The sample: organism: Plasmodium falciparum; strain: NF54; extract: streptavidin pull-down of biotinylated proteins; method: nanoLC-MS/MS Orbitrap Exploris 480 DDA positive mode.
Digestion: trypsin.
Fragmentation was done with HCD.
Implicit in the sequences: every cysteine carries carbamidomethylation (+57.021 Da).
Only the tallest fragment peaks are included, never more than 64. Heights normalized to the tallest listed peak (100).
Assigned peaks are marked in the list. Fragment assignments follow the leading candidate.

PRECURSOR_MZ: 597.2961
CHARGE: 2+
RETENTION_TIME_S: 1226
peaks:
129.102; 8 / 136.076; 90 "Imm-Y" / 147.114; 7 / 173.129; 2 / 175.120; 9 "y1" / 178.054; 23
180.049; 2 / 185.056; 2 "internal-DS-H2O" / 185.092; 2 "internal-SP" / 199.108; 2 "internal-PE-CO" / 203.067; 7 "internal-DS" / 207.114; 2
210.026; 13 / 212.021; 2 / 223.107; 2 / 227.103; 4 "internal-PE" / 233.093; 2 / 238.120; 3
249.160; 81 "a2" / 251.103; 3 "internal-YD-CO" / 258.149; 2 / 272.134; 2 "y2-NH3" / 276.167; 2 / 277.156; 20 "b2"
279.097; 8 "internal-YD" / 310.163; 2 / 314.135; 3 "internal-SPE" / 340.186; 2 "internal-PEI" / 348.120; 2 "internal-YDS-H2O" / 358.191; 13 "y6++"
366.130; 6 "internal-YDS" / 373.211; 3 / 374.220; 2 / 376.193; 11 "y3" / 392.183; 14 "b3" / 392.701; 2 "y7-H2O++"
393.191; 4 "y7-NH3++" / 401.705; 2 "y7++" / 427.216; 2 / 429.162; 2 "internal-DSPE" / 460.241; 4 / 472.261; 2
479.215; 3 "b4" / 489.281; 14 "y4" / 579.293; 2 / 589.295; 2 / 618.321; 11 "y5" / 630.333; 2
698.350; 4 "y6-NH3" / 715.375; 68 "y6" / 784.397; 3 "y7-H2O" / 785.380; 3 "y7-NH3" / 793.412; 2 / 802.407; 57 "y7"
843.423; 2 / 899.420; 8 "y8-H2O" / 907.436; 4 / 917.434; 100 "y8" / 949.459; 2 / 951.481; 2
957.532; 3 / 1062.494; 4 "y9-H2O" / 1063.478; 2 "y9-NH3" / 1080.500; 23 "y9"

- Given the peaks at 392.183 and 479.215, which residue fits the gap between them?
  Spacing 87.032 -> serine (S), residue mass 87.032.

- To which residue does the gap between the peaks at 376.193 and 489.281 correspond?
  gap=113.088; residue=leucine or isoleucine (L/I); residue mass=113.084

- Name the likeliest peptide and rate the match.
  LYDSPEISNR 0.99